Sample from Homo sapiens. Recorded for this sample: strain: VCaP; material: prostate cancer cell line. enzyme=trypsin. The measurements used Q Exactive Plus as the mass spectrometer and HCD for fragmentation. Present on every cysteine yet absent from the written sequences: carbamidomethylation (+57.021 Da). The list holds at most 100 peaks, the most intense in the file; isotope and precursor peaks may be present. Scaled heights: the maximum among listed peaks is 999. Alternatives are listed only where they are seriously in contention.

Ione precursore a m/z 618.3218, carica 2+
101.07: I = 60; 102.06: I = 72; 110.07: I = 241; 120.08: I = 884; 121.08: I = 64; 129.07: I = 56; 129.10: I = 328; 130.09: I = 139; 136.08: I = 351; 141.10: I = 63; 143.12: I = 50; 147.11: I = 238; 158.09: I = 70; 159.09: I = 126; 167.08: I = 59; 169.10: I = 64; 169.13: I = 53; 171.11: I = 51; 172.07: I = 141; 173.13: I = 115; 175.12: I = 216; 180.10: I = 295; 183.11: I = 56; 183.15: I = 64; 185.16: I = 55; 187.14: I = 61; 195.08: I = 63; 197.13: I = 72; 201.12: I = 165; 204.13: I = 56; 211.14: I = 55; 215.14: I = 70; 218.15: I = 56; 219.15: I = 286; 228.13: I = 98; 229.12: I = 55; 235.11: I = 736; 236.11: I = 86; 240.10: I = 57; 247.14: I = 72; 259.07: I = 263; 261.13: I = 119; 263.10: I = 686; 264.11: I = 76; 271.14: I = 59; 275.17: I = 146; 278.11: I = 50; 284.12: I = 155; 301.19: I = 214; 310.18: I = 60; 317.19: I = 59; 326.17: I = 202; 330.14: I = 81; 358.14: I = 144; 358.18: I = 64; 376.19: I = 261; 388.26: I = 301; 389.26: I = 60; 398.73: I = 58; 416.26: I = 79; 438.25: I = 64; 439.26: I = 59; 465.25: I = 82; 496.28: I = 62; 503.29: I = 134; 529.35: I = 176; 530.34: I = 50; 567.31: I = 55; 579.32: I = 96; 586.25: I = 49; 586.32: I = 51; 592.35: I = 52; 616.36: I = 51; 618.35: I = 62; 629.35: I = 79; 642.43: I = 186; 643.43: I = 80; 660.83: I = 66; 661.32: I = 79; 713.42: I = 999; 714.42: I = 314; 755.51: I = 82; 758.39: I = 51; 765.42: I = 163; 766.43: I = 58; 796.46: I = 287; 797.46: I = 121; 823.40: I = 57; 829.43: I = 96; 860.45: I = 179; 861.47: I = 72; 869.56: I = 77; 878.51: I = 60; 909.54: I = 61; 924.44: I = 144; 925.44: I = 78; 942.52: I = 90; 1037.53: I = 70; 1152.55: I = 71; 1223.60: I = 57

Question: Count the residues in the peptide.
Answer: Residues: 11.

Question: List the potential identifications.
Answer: DFIM[Oxidation]PLDLGAK
Chance of being right: 0.99

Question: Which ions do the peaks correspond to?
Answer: y7 at 713.42 | F immonium at 120.08 | a2 at 235.11 | b2 at 263.10 | y1-18 at 129.10 | y7 isotope at 714.42 | y4 at 388.26 | y8-64 at 796.46 | b3 at 376.19 | y1 at 147.11 | internal PLD at 326.17 | y8 at 860.45 | y2-17 at 201.12 | y3 at 275.17 | y1-17 at 130.09 | y5 at 503.29 | y8-64 isotope at 797.46 | a2 isotope at 236.11 | b2 isotope at 264.11 | F immonium isotope at 121.08 | y9-64 at 909.54 | y4 isotope at 389.26 | internal PLDL at 439.26 | y2 at 218.15 | internal PLDLGA at 567.31 | p-64^2+ at 586.32 | y6 at 616.36